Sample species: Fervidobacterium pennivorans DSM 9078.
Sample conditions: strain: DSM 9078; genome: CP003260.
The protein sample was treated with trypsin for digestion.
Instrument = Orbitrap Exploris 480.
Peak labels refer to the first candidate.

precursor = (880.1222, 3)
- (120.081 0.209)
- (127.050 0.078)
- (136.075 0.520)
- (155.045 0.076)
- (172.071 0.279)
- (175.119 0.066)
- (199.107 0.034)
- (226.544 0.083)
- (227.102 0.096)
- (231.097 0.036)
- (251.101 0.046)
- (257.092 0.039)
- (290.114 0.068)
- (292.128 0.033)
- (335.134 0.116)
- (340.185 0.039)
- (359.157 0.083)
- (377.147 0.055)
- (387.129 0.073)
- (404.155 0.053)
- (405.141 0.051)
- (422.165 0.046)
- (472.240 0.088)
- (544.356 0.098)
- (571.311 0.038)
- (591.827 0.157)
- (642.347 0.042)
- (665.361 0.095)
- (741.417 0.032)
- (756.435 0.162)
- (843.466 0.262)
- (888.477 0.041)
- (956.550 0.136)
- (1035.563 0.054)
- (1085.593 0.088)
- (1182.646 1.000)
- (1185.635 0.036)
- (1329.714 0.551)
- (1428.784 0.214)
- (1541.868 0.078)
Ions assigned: 175.119 -> y1+ | 544.356 -> y4+ | 756.435 -> y6+ | 843.466 -> y7+ | 956.550 -> y8+ | 1085.593 -> y9+ | 1182.646 -> y10+ | 591.827 -> y10++ | 1329.714 -> y11+ | 665.361 -> y11++ | 1428.784 -> y12+ | 1541.868 -> y13+ | 1035.563 -> y18++ | 172.071 -> b2+ | 335.134 -> b3+ | 422.165 -> b4+ | 155.045 -> b2-NH3+ | 404.155 -> b4-H2O+ | 405.141 -> b4-NH3+ | 199.107 -> internal PE-CO | 227.102 -> internal PE | 231.097 -> internal TE | 251.101 -> internal YS | 292.128 -> internal SFG | 340.185 -> internal PEI | 359.157 -> internal TEQ | 472.240 -> internal LTEQ | 120.081 -> immonium F | 136.075 -> immonium Y
Likeliest peptide: GNYSFGLTEQLVFPEISPDQIKR
How sure: 0.99
Modified residues: none
Error: +0.3 ppm
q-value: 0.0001
From protein: Large ribosomal subunit protein uL5 (rplE, H9UD85)
Location: 130-152
Taxon: Fervidobacterium pennivorans
Observed mass: 2637.345 Da
Order not shown by the fragments: G1-N2, G6-Q10, P18-D19, Q20-K22